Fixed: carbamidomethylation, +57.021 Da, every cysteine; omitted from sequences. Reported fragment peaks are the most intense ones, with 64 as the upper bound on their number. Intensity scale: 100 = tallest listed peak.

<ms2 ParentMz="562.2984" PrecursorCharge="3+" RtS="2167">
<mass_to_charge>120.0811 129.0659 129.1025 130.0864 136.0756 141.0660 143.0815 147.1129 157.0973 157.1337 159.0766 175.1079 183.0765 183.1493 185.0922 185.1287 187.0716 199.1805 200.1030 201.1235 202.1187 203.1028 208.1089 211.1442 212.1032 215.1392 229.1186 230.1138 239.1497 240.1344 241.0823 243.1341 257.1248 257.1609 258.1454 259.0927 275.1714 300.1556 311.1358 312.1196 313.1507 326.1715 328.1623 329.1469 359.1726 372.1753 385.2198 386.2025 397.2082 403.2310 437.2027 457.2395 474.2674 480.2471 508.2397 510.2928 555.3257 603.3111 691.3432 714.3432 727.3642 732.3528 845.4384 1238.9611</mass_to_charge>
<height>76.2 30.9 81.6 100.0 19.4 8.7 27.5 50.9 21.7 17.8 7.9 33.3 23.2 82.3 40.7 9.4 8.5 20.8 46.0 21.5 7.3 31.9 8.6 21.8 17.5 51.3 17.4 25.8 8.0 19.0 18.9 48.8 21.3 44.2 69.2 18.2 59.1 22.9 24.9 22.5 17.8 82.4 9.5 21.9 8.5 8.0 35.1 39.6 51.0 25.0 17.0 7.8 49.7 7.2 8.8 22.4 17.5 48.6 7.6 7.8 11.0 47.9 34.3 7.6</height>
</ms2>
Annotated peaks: 147.1129 y1 | 275.1714 y2 | 403.2310 y3 | 202.1187 y3²⁺ | 474.2674 y4 | 603.3111 y5 | 732.3528 y6 | 845.4384 y7 | 203.1028 b2 | 727.3642 b7 | 129.1025 y1-H2O | 130.0864 y1-NH3 | 257.1609 y2-H2O | 258.1454 y2-NH3 | 385.2198 y3-H2O | 386.2025 y3-NH3 | 457.2395 y4-NH3 | 714.3432 y6-H2O | 185.0922 b2-H2O | 313.1507 b3-H2O | 175.1079 a2 | 300.1556 internal IDA | 311.1358 internal EAQ-H2O | 326.1715 internal PID | 328.1623 internal AQQ | 329.1469 internal EAQ | 372.1753 internal LEE | 397.2082 internal PIDA | 510.2928 internal PIDAL
Proposed peptide: TTQPIDALLEEAQQK
Match confidence: 0.99
Modified residues: none; Elemental formula: C72H121N19O27; Precursor error: +3.2 ppm; Intensity explained: 58%; Protein: Outer membrane protein TolC (tolC, A0AAW4AV72); Location: 226-240

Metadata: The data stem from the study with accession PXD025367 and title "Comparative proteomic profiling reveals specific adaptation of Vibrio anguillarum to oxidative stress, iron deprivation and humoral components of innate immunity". Taxon: Vibrio anguillarum. Proteins were digested with trypsin. Acquisition: HCD on Q Exactive.